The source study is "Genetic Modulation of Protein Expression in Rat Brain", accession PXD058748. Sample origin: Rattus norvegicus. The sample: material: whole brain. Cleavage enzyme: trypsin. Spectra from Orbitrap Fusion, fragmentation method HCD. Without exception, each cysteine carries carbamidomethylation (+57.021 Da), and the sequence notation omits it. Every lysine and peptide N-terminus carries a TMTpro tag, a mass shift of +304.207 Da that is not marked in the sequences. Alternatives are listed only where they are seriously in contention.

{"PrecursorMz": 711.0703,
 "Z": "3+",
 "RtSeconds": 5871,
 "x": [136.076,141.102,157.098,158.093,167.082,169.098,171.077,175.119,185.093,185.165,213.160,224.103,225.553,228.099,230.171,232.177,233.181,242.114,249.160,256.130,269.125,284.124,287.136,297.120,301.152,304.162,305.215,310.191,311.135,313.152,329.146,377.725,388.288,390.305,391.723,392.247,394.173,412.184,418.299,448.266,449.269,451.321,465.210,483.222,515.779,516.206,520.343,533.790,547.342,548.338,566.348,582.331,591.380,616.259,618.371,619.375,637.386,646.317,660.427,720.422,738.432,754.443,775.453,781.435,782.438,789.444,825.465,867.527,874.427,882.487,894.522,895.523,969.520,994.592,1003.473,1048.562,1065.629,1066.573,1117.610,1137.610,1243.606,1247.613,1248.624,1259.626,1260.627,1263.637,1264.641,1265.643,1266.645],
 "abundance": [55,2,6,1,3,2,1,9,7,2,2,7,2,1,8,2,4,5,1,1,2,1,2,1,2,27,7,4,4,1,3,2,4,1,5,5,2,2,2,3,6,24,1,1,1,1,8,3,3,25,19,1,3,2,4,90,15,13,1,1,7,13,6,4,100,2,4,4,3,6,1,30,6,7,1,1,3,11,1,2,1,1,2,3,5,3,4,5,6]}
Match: SGVAYIVAPSGSTADK
How sure: 99%
Other candidates: none close
Modified residues: only the fixed ones | Chemical formula: C82[13C]14H157N19[15N]4O30 | Precursor mass error: +3.4 ppm | Matched intensity: 75% | Protein: Bifunctional purine biosynthesis protein ATIC (Atic, O35567) | Residues: 554-569 | Neutral mass: 2130.189 Da | Order not shown by the fragments: none
Assigned peaks: 451.321 y1 +K, 566.348 y2 +D, 637.386 y3 +A, 738.432 y4 +T, 825.465 y5 +S, 882.487 y6 +G, 969.520 y7 +S, 1066.573 y8 +P, 533.790 y8 2+, 1137.610 y9 +A, 392.247 b1 +S, 449.269 b2 +G, 548.338 b3 +V, 619.375 b4 +A, 782.438 b5 +Y, 895.523 b6 +I, 994.592 b7 +V, 1065.629 b8 +A, 310.191 y3-H2O 2+, 720.422 y4-H2O, 1048.562 y8-H2O, 520.343 a3, 591.380 a4, 754.443 a5, 867.527 a6, 141.102 internal AP-CO, 157.098 internal GV, 167.082 internal PS-H2O, 169.098 internal AP, 185.093 internal PS, 185.165 internal IV-CO, 213.160 internal IV, 224.103 internal PSG-H2O, 242.114 internal PSG, 256.130 internal APS, 313.152 internal APSG, 329.146 internal PSGS, 136.076 imm(Y), 305.215 cleaved tag